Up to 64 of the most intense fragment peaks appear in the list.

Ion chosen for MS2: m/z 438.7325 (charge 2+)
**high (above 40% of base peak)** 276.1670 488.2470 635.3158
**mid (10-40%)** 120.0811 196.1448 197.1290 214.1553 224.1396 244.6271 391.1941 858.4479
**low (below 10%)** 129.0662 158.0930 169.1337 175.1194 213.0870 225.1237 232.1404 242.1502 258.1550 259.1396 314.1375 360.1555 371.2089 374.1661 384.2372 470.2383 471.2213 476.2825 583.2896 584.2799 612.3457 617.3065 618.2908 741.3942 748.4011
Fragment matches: y1+ +R = 175.1194, y2+ +T = 276.1670, y3+ +D = 391.1941, y4+ +P = 488.2470, y4++ = 244.6271, y5+ +F = 635.3158, y6+ +I = 748.4011, b2+ +QI = 242.1502, y1-NH3+ = 158.0930, y2-H2O+ = 258.1550, y2-NH3+ = 259.1396, y3-NH3+ = 374.1661, y4-H2O+ = 470.2383, y4-NH3+ = 471.2213, y5-H2O+ = 617.3065, y5-NH3+ = 618.2908, b2-H2O+ = 224.1396, b2-NH3+ = 225.1237, b3-H2O+ = 371.2089, b5-H2O+ = 583.2896, a2+ = 214.1553, int PD = 213.0870, int PDT = 314.1375, int FPD = 360.1555, F immonium = 120.0811
Best hit: QIFPDTR
How sure: high, 99%
Modifications: none | Molecular formula: C39H61N11O12 | Intensity explained: 84% | Bonds covered: 6 of 6 | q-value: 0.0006 | Measured neutral mass: 875.450 Da | Stretches of unproven order: none

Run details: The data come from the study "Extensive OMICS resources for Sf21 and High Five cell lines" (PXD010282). Species in the dataset: Spodoptera frugiperda and Trichoplusia ni. Sample conditions: strain: High Five; material: cells; extract: tryptic peptides, high pH reversed-phase prefractionated; method: MaxQuant Andromeda peak list, HCD FTMS. Enzyme used for proteolysis: trypsin. Fragment peaks have been charge-reduced to 1+ wherever their charge could be determined.